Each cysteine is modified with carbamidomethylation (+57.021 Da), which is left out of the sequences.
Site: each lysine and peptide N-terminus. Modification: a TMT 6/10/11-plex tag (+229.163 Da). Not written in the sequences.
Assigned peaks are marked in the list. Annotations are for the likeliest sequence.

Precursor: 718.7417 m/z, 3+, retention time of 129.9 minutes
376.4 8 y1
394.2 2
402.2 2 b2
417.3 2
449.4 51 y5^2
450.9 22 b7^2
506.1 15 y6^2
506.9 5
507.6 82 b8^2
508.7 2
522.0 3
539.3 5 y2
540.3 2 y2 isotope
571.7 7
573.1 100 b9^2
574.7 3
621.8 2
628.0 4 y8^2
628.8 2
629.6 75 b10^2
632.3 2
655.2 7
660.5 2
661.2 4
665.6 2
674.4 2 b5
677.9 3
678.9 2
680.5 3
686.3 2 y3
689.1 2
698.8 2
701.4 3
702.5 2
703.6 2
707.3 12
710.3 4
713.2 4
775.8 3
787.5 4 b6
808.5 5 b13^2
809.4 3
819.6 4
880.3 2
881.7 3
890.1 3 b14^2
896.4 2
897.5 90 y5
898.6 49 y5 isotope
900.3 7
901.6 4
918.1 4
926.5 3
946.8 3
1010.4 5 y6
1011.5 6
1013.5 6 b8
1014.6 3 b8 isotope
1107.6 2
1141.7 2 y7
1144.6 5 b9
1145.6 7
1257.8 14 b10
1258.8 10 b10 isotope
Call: TASQGLLLMIPNM[Oxidation]YK (99%)
Modifications: oxidation on M13; Elemental formula: C91[13C]8H166N20[15N]2O26S2; Theoretical neutral mass: 2153.1994 Da; Precursor mass error: +1.8 ppm; Bond coverage: 10 of 14; Termini: one end was not made by the enzyme; Order not shown by the fragments: T1-A2, S3-G5, P11-N12

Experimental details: The sample was sourced from Paratrimastix pyriformis. Sample conditions: material: cells; tmt channels: differential centrifugation subcellular fractions (LOPIT). Proteins were proteolysed with trypsin. These are CID spectra acquired on Orbitrap Fusion. Fragment tolerance: 0.5 m/z.